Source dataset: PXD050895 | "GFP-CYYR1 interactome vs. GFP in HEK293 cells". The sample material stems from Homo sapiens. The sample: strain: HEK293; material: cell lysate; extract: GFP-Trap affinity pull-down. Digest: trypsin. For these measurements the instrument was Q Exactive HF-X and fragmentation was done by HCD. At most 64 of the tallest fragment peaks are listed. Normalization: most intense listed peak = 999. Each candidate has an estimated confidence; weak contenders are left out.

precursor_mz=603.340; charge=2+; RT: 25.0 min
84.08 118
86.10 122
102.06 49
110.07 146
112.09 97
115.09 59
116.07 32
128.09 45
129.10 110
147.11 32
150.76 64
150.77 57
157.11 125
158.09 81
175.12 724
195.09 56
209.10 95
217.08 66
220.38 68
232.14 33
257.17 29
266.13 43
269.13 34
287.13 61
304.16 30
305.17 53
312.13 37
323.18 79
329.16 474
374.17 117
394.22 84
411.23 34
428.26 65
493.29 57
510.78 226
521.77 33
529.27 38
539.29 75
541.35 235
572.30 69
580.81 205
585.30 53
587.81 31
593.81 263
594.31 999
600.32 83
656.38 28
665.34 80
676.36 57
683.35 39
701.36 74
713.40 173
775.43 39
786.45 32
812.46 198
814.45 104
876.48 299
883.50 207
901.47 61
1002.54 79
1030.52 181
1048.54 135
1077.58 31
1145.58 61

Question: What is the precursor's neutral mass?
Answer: Using (m/z − 1.00728) × 2, the mass is 1204.665 Da.

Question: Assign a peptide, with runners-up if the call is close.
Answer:
#1 KGHAVGDIPGVR	99%

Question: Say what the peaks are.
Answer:
84.08 → imm K-NH3
86.10 → imm L/I
110.07 → imm H
112.09 → imm R-NH3
157.11 → y1-H2O
158.09 → y1-NH3
175.12 → y1
266.13 → int(GHA)
305.17 → b3-H2O
323.18 → b3
394.22 → b4
411.23 → y4-NH3
428.26 → y4
493.29 → b5
510.78 → y10^2+
539.29 → y11^2+
541.35 → y5
656.38 → y6
665.34 → b7
713.40 → y7
812.46 → y8
883.50 → y9
1002.54 → y10-H2O
1077.58 → y11

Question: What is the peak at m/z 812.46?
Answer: At m/z 812.46 the ion is y8, which denotes the last 8 residues (VGDIPGVR), charge 1+.

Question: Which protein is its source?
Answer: Small ribosomal subunit protein uS12 (RPS23, P62266), residues 108 to 119.